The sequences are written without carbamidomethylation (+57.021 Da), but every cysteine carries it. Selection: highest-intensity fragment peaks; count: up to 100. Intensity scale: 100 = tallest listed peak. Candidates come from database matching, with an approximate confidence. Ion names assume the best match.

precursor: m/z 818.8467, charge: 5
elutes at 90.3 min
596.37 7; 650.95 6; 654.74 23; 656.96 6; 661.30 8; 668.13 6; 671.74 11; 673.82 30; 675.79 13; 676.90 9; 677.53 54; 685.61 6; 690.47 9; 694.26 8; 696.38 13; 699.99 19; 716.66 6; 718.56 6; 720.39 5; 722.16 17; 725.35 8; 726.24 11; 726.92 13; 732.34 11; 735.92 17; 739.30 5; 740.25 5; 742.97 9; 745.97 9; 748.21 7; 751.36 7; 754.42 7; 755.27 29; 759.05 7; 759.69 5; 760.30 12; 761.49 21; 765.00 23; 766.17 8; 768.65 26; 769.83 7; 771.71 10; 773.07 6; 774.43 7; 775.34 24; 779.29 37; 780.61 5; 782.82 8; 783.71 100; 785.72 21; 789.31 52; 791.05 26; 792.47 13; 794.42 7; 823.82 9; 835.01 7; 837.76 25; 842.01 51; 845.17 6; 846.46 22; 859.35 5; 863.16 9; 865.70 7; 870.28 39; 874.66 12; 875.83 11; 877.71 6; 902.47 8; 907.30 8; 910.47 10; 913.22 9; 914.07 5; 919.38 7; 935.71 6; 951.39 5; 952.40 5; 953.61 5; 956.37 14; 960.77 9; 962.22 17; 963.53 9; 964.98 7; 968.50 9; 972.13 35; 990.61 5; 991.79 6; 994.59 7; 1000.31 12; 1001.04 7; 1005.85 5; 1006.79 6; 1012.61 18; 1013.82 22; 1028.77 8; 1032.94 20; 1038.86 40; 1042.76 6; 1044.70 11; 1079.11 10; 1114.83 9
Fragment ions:
596.37	y5
789.31	y13++
Peptide: DRNAARVLFVHRNVPGVLRQVNELFIDHNIKSQFS selected as M+1
Estimated probability: 90%
PTMs: none | Chemical formula: C182H290N58O50 | Calculated mass: 4088.1933 Da | Matched intensity: 4% | Bonds covered: 2 of 34 | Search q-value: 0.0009 | Source protein: Putative D-3-phosphoglycerate dehydrogenase (SPCC364.07, P87228) | Observed mass: 4089.197 Da (M+1 peak) | Residues the ladder does not order: D1-N22, E23-I30, K31-S35

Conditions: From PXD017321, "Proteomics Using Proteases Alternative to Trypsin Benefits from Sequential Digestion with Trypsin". Biological source: Schizosaccharomyces pombe OY26. The sample: strain: oy26; material: whole cell lysate; extract: in-gel digest with AspN. Peptides were generated by digestion with Asp-N. Mass spectrometer: LTQ Orbitrap Elite. Fragmentation method: CID. Low-resolution MS/MS; allow 0.5 m/z on fragment masses.